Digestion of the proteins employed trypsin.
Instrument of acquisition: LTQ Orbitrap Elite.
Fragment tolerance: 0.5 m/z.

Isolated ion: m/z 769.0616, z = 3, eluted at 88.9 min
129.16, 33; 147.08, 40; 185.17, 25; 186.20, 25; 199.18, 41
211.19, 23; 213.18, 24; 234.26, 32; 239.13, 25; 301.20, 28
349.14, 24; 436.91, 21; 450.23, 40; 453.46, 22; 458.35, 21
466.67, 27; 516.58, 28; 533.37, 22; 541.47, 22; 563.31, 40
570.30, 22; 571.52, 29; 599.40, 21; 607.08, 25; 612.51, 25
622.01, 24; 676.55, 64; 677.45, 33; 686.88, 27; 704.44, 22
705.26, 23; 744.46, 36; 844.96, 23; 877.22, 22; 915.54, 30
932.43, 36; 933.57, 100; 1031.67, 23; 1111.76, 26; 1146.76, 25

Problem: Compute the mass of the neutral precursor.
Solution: 2304.163 Da, obtained as 3 × (m/z − 1.00728).

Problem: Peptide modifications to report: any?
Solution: Yes, oxidation on M5.

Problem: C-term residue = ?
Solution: K (lysine).

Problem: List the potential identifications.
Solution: {"VGIDM(+15.99)TAGGNVQNVGSILLTDSK": "99%"}

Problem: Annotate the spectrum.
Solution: {"y9": 933.57, "y6": 676.55, "y4": 450.23, "y5": 563.31, "y1": 147.08, "y14++": 744.46, "b10": 932.43, "a2 or y1-H2O": 129.16, "y6 M+1": 677.45, "y2": 234.26, "b12-H2O++": 571.52, "b14++": 686.88, "y11": 1146.76, "y3": 349.14, "b7": 704.44}

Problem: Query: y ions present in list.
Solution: y1, y2, y3, y4, y5, y6, y9, y11 and y14.